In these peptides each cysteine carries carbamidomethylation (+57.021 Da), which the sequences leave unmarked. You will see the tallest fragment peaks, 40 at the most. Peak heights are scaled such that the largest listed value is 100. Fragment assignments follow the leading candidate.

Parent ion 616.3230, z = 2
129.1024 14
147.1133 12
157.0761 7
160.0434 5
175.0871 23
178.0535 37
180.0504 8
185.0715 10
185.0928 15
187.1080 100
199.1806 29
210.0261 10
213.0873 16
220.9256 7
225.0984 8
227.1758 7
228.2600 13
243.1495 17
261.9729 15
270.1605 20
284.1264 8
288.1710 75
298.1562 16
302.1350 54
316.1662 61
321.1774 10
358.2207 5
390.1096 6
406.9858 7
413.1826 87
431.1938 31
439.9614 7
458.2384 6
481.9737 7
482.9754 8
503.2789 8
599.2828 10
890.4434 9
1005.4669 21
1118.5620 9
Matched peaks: 147.1133 y(1) +K | 503.2789 y(4) +EQV | 890.4434 y(7) +NCI | 1005.4669 y(8) +D | 1118.5620 y(9) +L | 227.1758 b(2) +IL | 129.1024 y(1)-18 | 199.1806 a(2)
Peptide call: ILDNCIEQVK
Match confidence: 90%
Modified residues: only the fixed ones
Theoretical neutral mass: 1230.6278 Da
Precursor error: +2.9 ppm
Matched intensity: 13%
Bond coverage: 5 of 9
Source protein: Uncharacterized protein LOC112457863 isoform X1 (LOC112457863, A0A6J1Q427)
Residues: 120-129
Precursor neutral mass: 1230.631 Da
Residues the ladder does not order: N4-I6, E7-V9

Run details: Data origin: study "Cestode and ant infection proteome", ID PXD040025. The biological material was derived from Temnothorax nylanderi. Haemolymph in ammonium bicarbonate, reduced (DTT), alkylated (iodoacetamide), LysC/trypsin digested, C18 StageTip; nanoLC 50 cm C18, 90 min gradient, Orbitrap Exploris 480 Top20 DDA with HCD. Protease: trypsin. The spectra were recorded with HCD fragmentation.